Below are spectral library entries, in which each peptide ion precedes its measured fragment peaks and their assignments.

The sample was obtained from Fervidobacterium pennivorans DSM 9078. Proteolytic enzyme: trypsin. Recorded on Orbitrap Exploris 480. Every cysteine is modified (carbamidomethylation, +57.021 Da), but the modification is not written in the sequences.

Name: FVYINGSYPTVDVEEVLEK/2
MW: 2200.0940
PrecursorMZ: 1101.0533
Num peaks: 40
120.0808 21 imm. F
129.1023 9 y1-H2O
136.0756 60 imm. Y
147.1130 7 y1
219.1490 38 a2
226.5526 39
232.1178 25
241.0939 10
247.1438 73 b2
249.1586 25 int(YI-CO)
276.1559 7 y2
277.1546 11 int(YI)
365.1859 12
389.2395 8 y3
391.1996 9 int(YIN)
410.2069 53 b3
413.2017 11 int(PTVD)
428.2527 7
488.3097 8 y4
495.2962 7
512.2714 7 int(PTVDV)
572.2592 7
617.3511 8 y5
641.3173 9 int(PTVDVE)
746.3804 14
764.3669 7 b7-NH3
770.3534 19
845.4639 16 y7
869.4297 17
960.4891 21 y8
1111.5514 7
1257.6565 100 y11
1420.7183 18 y12
1421.7148 19 y12 iso1
1507.7623 9 y13
1564.7632 18 y14
1565.7805 21
1661.8129 7
1678.8169 23 y15
1791.9062 7 y16
Chance of being right: 0.99

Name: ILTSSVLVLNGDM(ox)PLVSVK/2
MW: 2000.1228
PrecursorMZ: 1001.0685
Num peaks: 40
125.0709 76
129.1023 39 y1-H2O
136.0755 31
143.1177 40
147.1128 45 y1
171.1126 33
199.1800 43 a2
200.0548 30
226.5530 100
227.1756 51 b2
259.0914 45
333.2132 91 y3
357.1775 23
370.2077 37
470.2607 35
484.2776 23 b5-H2O
488.2722 30
565.3386 33
583.3444 44 b6-H2O
601.3547 37 b6
642.4178 60 y6
789.4564 26 y7
897.4984 28 y9-CH4SO
903.5067 41
904.4963 26
961.5029 42 y9
1011.5462 51 y10-CH4SO
1032.5470 28
1075.5479 59 y10
1124.6259 58 y11-CH4SO
1188.6292 78 y11
1223.7012 39 y12-CH4SO
1234.6038 37
1287.6956 56 y12
1305.6365 33
1306.6575 24
1336.7853 42 y13-CH4SO
1400.7897 44 y13
1406.6910 57
1519.7739 55
Chance of being right: 0.99

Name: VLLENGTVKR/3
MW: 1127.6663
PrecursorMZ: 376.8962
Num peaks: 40
120.0808 21
129.1022 35
130.0863 13
136.0757 20
147.1128 23
159.0920 10
170.0599 13
175.1190 39 y1
185.1647 98 a2
199.1805 43 int(LL-CO)
209.1398 11
213.1595 28 b2
215.1389 59 int(LE-CO)
226.5641 15
227.1760 19 int(LL)
237.1346 21
243.1339 33 int(LE)
286.1509 11
303.2142 8 y2
337.7002 30 y6++
383.2409 10
393.2164 38 y7-H2O++
402.2215 25 y7++
402.2827 11 y3
423.2098 13
450.2562 10
458.7640 50 y8++
463.7076 18
503.3393 8
506.7799 8
507.2870 9
515.3049 9 y9++
560.3520 34 y5
657.3689 16 y6-NH3
674.3935 100 y6
785.4247 12 y7-H2O
786.4124 23 y7-NH3
803.4357 84 y7
916.5231 9 y8
926.4164 8
Chance of being right: 0.99